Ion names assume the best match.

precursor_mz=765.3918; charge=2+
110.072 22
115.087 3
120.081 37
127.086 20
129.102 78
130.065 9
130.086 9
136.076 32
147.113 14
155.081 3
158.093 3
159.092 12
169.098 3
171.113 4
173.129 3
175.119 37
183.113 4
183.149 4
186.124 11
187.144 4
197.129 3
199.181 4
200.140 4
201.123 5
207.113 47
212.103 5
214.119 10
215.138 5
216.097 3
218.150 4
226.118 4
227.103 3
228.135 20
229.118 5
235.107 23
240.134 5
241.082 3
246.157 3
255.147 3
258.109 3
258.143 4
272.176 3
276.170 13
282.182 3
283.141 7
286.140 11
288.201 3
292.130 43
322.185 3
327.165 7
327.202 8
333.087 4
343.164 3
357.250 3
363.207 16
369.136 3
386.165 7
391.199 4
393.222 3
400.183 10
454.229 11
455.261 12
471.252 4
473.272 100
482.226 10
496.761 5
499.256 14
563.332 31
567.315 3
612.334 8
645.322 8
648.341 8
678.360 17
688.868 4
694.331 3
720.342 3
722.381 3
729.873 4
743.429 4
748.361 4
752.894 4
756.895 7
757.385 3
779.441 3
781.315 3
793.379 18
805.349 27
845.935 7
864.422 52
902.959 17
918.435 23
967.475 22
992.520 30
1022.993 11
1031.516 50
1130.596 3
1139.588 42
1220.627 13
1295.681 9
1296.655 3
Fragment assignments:
y1+ +K	147.113
y2+ +A	218.150
y5+ +PGT	473.272
y7+ +GD	645.322
y8+ +C(+57.02)	805.349
y9+ +I	918.435
y10+ +L	1031.516
y11+ +V	1130.596
b3+ +GDI	286.140
b4+ +N	400.183
b5+ +V	499.256
b6+ +L	612.334
y1-H2O+	129.102
y1-NH3+	130.086
y2-H2O+	200.140
y2-NH3+	201.123
y5-H2O+	455.261
b5-NH3+	482.226
a3+	258.143
internal PGTA	327.165
internal INV	327.202
internal C(+57.02)GD	333.087
internal DIN	343.164
ID: GDINVLIC(+57.02)GDPGTAK
P(correct): 90%
Close rivals: none in contention
Modified residues: carbamidomethylation on C8; Formula: C64H108N18O23S; Calculated mass: 1528.7555 Da; Explained intensity: 34%; Bond coverage: 9 of 14; Stretches of unproven order: G1-I3, G9-D10, P11-T13
Another precursor seems to contribute: AYGVFKADDGLAFR (2+), giving y1+ 175.119, b2+ 235.107, b3+ 292.130, y2+ 322.185, b4+ 391.199, y3+ 393.222, y5+ 563.332, y6+ 678.360, y7+ 793.379, y8+ 864.422, y9+ 992.520, y10+ 1139.588, y12+ 1295.681

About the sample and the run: Sampled organism(s): Dreissena polymorpha. Cleavage enzyme: trypsin. Instrument for these spectra: Q Exactive.